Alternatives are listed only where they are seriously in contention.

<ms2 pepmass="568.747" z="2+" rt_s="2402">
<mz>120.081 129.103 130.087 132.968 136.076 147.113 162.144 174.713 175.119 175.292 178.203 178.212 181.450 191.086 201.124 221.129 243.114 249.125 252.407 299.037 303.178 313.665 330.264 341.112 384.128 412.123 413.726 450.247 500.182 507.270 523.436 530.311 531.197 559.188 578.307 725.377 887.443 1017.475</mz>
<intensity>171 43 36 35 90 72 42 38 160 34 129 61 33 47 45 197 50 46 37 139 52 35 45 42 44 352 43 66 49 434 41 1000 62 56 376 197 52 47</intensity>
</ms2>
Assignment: M[Oxidation]C[Trioxidation]LFAGFQR
Certainty: 0.90
Modifications: oxidation on M1 and trioxidation on C2 | Formula: C48H73N13O15S2 | Theoretical neutral mass: 1135.4791 Da | Intensity explained: 47% | Taxon: Homo sapiens | Residues whose order the peaks leave open: M1-C2
Ions assigned:
  120.08 imm(F)
  175.12 y(1)
  299.04 b(2)
  303.18 y(2)
  384.13 a(3)
  412.12 b(3)
  450.25 y(3)
  507.27 y(4)
  531.20 a(4)
  559.19 b(4)
  578.31 y(5)
  725.38 y(6)

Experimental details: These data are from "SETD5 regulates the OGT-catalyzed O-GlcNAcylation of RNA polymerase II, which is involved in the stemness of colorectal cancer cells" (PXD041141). The sample was prepared from Homo sapiens. Anti-FLAG immunoprecipitation of SETD5, SDS-PAGE band excision, in-gel tryptic digestion; nanoLC C18 on an Orbitrap Fusion Lumos with HCD and oxonium-ion-triggered EThcD, data-dependent acquisition. Sample conditions: material: cells; genotype: overexpression of Flag-tagged SETD5 and OGT; treatment: Thiamet-G (OGA inhibitor); extract: anti-FLAG immunoprecipitation, SETD5 gel band in-gel tryptic digest. Digest: trypsin. Data were collected with HCD fragmentation on Orbitrap Fusion Lumos.